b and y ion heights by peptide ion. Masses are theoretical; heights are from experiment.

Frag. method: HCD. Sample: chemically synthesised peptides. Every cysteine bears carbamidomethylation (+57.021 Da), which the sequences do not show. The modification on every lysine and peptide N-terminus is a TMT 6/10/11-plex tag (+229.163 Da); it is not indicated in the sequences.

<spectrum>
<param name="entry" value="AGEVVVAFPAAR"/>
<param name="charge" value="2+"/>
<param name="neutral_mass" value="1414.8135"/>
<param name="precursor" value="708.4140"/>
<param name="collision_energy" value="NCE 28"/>
<mzs>175.119 246.156 301.207 317.193 358.229 414.246 487.271 561.314 586.340 632.352 685.408 731.420 784.477 830.488 855.514 929.557 1002.582 1058.599 1115.621 1170.672 1241.709</mzs>
<intensities>1000 50 760 50 200 460 880 210 560 390 620 450 400 350 530 350 550 70 330 70 160</intensities>
<annotation>"y1" "y2" "b1" "y3" "b2" "y4" "b3" "y5" "b4" "y6" "b5" "y7" "b6" "y8" "b7" "y9" "b8" "y10" "y11" "b10" "b11"</annotation>
</spectrum>

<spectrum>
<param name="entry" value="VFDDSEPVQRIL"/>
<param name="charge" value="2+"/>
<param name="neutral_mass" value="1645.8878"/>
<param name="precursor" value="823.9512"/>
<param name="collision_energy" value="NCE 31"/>
<mzs>245.186 329.239 401.287 476.307 529.346 591.334 628.414 701.862 706.361 725.467 758.404 793.393 854.509 922.436 941.541 1019.488 1056.568 1118.557 1171.595 1246.615 1318.664</mzs>
<intensities>50 860 90 210 80 830 20 890 1000 950 280 130 60 770 730 40 420 140 100 40 310</intensities>
<annotation>"y2" "b1" "y3" "b2" "y4" "b3" "y5" "b10^2" "b4" "y6" "b11^2" "b5" "y7" "b6" "y8" "b7" "y9" "b8" "y10" "b9" "y11"</annotation>
</spectrum>

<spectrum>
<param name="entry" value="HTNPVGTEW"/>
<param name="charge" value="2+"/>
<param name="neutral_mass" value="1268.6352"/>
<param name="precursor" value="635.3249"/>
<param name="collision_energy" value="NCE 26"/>
<mzs>205.097 334.140 340.190 367.229 389.724 418.235 435.187 468.277 468.759 492.209 533.280 582.320 591.277 679.372 688.330 778.441 835.462 936.510 1065.553</mzs>
<intensities>218 127 345 91 327 255 36 109 164 91 436 1000 18 91 273 909 418 309 418</intensities>
<annotation>"y1" "y2" "b4^2" "b1" "b5^2" "b6^2" "y3" "b2" "b7^2" "y4" "b8^2" "b3" "y5" "b4" "y6" "b5" "b6" "b7" "b8"</annotation>
</spectrum>

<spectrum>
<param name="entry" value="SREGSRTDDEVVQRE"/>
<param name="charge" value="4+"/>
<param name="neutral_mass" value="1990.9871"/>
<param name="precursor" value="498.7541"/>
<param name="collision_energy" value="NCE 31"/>
<mzs>148.060 237.155 266.148 301.505 301.677 304.162 315.682 335.188 373.530 411.872 432.220 454.886 487.909 520.932 531.289 559.791 563.618 617.305 630.357 681.826 695.831 731.360 759.400 780.894 874.427</mzs>
<intensities>20 50 30 30 20 10 20 10 920 1000 170 250 190 160 320 20 80 20 140 30 40 30 260 20 170</intensities>
<annotation>"y1" "b2^2" "y4^2" "b6^3" "b3^2" "y2" "y5^2" "b7^3" "b8^3" "b9^3" "y3" "b10^3" "b11^3" "b12^3" "y4" "b8^2" "b13^3" "b9^2" "y5" "b10^2" "y12^2" "b11^2" "y6" "b12^2" "y7"</annotation>
</spectrum>

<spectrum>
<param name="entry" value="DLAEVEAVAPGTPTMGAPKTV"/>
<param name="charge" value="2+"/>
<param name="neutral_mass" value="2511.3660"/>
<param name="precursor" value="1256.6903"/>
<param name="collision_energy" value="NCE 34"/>
<mzs>345.197 458.281 529.318 576.392 658.361 673.445 693.387 728.905 744.482 757.429 801.503 886.472 932.544 957.509 1033.591 1056.578 1127.615 1130.644 1224.667 1231.692 1288.713 1382.736 1385.766 1456.803 1555.872 1626.909 1755.951 1855.020</mzs>
<intensities>200 160 210 20 560 1000 20 20 110 370 230 580 90 810 20 730 630 360 20 50 50 40 550 230 50 40 30 10</intensities>
<annotation>"b1" "b2" "b3" "y3" "b4" "y4" "y12^2" "y13^2" "y5" "b5" "y6" "b6" "y7" "b7" "y8" "b8" "b9" "y9" "b10" "y10" "y11" "b12" "y12" "y13" "y14" "y15" "y16" "y17"</annotation>
</spectrum>

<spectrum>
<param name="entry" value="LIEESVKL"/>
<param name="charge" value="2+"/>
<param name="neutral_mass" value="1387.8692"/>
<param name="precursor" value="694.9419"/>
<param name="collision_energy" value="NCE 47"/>
<mzs>343.254 456.338 489.360 585.381 588.428 629.395 675.460 714.424 801.456 804.503 900.524 933.545 1046.630</mzs>
<intensities>1000 330 390 280 70 10 80 260 220 40 60 70 30</intensities>
<annotation>"b1" "b2" "y2" "b3" "y3" "b7^2" "y4" "b4" "b5" "y5" "b6" "y6" "y7"</annotation>
</spectrum>

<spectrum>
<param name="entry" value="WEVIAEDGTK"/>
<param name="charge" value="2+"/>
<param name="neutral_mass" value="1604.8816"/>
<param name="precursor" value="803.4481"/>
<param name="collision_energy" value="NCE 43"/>
<mzs>376.276 416.250 477.323 534.345 545.292 644.361 649.372 757.445 778.414 828.482 849.452 957.524 962.536 1061.604 1072.551 1129.573 1190.647</mzs>
<intensities>260 340 70 580 1000 470 120 190 80 90 150 40 70 30 60 10 30</intensities>
<annotation>"y1" "b1" "y2" "y3" "b2" "b3" "y4" "b4" "y5" "b5" "y6" "b6" "y7" "y8" "b7" "b8" "y9"</annotation>
</spectrum>

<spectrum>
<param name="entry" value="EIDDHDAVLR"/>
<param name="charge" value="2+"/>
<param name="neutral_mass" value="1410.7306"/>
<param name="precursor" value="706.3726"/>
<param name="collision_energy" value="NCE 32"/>
<mzs>175.119 288.203 359.213 387.271 420.208 458.309 472.297 477.722 513.240 562.775 573.336 587.324 702.351 710.394 825.421 839.410 940.448 954.437 1025.474 1053.532 1124.542 1237.626</mzs>
<intensities>580 60 300 30 40 1000 100 510 710 280 60 440 860 930 370 70 120 560 110 190 130 170</intensities>
<annotation>"y1" "y2" "b1" "y3" "b5^2" "y4" "b2" "b6^2" "b7^2" "b8^2" "y5" "b3" "b4" "y6" "y7" "b5" "y8" "b6" "b7" "y9" "b8" "b9"</annotation>
</spectrum>

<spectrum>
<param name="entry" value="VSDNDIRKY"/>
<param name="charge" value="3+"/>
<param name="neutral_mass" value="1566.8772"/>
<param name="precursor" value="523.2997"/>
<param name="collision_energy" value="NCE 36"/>
<mzs>329.239 348.224 404.766 416.271 462.279 515.280 519.301 531.298 539.339 620.330 645.341 760.367 873.452</mzs>
<intensities>60 10 1000 30 10 20 130 150 110 40 50 540 10</intensities>
<annotation>"b1" "y3^2" "y4^2" "b2" "y5^2" "b7^2" "y6^2" "b3" "y2" "y8^2" "b4" "b5" "b6"</annotation>
</spectrum>

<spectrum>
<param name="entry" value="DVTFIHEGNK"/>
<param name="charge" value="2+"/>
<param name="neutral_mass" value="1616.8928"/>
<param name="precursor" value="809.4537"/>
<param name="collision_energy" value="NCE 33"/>
<mzs>345.197 376.276 444.266 545.313 547.340 676.383 692.382 805.466 813.442 926.526 942.525 1071.567 1073.594 1174.642 1273.710</mzs>
<intensities>500 590 370 340 910 480 650 760 1000 540 210 440 200 320 250</intensities>
<annotation>"b1" "y1" "b2" "b3" "y3" "y4" "b4" "b5" "y5" "y6" "b6" "b7" "y7" "y8" "y9"</annotation>
</spectrum>

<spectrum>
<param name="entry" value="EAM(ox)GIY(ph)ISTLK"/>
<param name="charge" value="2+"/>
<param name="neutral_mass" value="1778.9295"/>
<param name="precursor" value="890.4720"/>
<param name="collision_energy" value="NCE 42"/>
<mzs>359.213 376.276 430.250 489.360 577.285 590.407 634.307 677.440 747.391 790.524 990.421 1033.553 1146.637 1203.659</mzs>
<intensities>1000 980 680 370 70 260 70 350 60 110 20 60 20 60</intensities>
<annotation>"b1" "y1" "b2" "y2" "b3" "y3" "b4" "y4" "b5" "y5" "b6" "y6" "y7" "y8"</annotation>
</spectrum>

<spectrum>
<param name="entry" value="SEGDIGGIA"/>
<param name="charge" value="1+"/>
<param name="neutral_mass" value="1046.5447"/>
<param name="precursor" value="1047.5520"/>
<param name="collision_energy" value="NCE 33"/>
<mzs>317.202 446.245 503.266 618.293 731.377 788.399 845.420 958.504</mzs>
<intensities>90 160 50 1000 220 150 330 200</intensities>
<annotation>"b1" "b2" "b3" "b4" "b5" "b6" "b7" "b8"</annotation>
</spectrum>